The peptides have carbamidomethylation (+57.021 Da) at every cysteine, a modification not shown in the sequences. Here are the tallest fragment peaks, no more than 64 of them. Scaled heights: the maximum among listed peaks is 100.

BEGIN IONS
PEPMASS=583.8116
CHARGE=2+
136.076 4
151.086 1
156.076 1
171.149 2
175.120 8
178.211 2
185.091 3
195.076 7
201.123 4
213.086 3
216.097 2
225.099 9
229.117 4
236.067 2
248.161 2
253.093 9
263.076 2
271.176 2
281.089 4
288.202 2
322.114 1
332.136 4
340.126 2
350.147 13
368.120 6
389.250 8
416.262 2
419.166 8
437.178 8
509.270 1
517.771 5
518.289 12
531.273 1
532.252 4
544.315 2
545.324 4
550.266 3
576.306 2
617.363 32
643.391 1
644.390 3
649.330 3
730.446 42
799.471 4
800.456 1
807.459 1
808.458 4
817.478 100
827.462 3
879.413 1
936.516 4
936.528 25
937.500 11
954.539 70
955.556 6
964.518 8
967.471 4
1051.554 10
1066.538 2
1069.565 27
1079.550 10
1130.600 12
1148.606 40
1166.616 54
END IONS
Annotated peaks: {"175.12": "y1", "288.20": "y2", "389.25": "y3", "518.29": "y4", "617.36": "y5", "730.45": "y6", "817.48": "y7", "954.54": "y8", "1069.57": "y9", "213.09": "b2", "350.15": "b3", "437.18": "b4", "550.27": "b5", "649.33": "b6", "879.41": "b8", "271.18": "y2-NH3", "799.47": "y7-H2O", "800.46": "y7-NH3", "936.53": "y8-H2O", "937.50": "y8-NH3", "1051.55": "y9-H2O", "195.08": "b2-H2O", "332.14": "b3-H2O", "419.17": "b4-H2O", "532.25": "b5-H2O", "185.09": "a2", "1166.62": "parent", "201.12": "SI internal", "225.10": "HS internal", "229.12": "VE internal", "253.09": "DH internal", "322.11": "DHS-H2O internal", "340.13": "DHS internal"}
Best candidate: PDHSIVETLR
Conf.: almost certain, 99%
Explained intensity: 78%
Cleavages seen: 9 of 9
Measured neutral mass: 1165.609 Da
Cleavage: one end was not made by the enzyme
Order not fixed by the main ion series: none

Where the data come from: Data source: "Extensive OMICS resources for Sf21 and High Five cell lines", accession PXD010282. Organisms in this study: Spodoptera frugiperda and Trichoplusia ni. Sample details: strain: High Five; material: cells; extract: tryptic peptides, high pH reversed-phase prefractionated; method: MaxQuant Andromeda peak list, HCD FTMS. Digestion was done with trypsin. Fragments with a clear isotope pattern were recalculated as singly charged ions.